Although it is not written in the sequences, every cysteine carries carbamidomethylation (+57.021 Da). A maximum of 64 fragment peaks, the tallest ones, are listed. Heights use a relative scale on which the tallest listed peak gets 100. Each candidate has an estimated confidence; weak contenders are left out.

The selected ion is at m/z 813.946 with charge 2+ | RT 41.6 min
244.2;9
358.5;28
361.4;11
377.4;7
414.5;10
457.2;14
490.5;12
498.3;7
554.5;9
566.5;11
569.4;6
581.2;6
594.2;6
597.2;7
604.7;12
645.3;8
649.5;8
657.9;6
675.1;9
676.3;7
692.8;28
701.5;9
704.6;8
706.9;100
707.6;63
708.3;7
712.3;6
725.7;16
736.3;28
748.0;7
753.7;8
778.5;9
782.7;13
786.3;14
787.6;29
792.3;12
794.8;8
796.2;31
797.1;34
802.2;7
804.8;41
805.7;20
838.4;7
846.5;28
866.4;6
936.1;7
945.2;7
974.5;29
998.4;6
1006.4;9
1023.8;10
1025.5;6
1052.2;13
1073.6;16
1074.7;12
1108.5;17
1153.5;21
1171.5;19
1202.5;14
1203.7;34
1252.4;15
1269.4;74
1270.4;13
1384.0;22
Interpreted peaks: 706.9: y13++; 1269.4: b12; 804.8: parent-H2O++; 974.5: y9; 846.5: y8; 1153.5: b11-NH3; 1073.6: y10; 457.2: y4; 1202.5: y11; 1270.4: b12 iso1; 1074.7: y10 iso1; 244.2: y2; 554.5: b5; 649.5: y12-H2O++; 838.4: b8
Ranked matches: {"LTPLEVQGNAFVNPK": 0.99}
Share of listed intensity explained: 37%; Cleavages seen: 9 of 14; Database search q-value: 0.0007; Precursor neutral mass: 1625.877 Da

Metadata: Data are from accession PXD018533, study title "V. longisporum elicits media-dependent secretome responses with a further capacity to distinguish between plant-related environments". This sample is of Verticillium longisporum origin. Conditions of this sample: strain: Vl43; material: culture supernatant (exoproteome); medium: simulated xylem medium; time: 4 days in test medium after 4 days pre-culture. The protease used was trypsin. Instrument used: LTQ Orbitrap Velos. Fragmentation used: CID. Expect fragment mass errors of up to 0.5 m/z.